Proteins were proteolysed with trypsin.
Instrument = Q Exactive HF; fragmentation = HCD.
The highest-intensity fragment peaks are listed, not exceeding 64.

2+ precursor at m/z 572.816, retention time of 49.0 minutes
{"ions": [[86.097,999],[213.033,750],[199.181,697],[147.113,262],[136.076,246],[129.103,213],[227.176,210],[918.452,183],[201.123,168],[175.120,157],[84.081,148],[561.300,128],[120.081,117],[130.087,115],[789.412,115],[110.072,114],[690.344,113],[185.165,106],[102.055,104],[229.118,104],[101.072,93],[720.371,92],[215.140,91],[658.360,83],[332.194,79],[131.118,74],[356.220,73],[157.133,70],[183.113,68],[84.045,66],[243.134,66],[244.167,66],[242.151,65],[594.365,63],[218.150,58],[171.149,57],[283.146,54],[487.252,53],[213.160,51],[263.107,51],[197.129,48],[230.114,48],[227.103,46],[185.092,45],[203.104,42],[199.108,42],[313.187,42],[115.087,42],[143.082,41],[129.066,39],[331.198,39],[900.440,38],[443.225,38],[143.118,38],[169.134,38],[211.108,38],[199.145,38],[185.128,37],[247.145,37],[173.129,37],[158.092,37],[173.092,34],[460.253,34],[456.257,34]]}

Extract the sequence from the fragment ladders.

The neutral mass is 1143.617 Da for the 2+ precursor at m/z 572.816.

y-ion series, C-terminus onward, starting at 19.018 (water plus a proton):
y1 147.113: +128.095 = K
y2 218.150: +71.037 = A
y3 332.194: +114.044 = N
y4 460.253: +128.059 = Q
y5 561.300: +101.047 = T
y6 690.344: +129.044 = E
y7 789.412: +99.068 = V
y8 918.452: +129.040 = E
How far from the last y ion to MH+? 226.17 = maybe L/I + L/I

Beginning at a proton (1.007), read the b ions from the N-terminus:
b2 227.176: +226.169 = maybe L/I + L/I
b3 356.220: +129.044 = E

Sequence with mass gaps: <226.169>EVETQNAK.

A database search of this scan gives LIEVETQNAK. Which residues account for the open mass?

226.169: LI, 226.168 by calculation
Peptide mass: 1143.614 Da (calculated).

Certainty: 99%
Ions assigned: 84.045 immonium E-H2O; 84.081 immonium K-NH3; 86.097 immonium L/I; 101.072 immonium Q; 102.055 immonium E; 129.103 y1-H2O; 130.087 y1-NH3; 147.113 y1; 199.181 a2; 201.123 y2-NH3; 211.108 internal-EV-H2O; 215.140 internal-IE-CO; 218.150 y2; 227.176 b2; 229.118 internal-EV; 230.114 internal-TQ; 243.134 internal-IE; 332.194 y3; 356.220 b3; 443.225 y4-NH3; 460.253 y4; 561.300 y5; 690.344 y6; 789.412 y7; 900.440 y8-H2O; 918.452 y8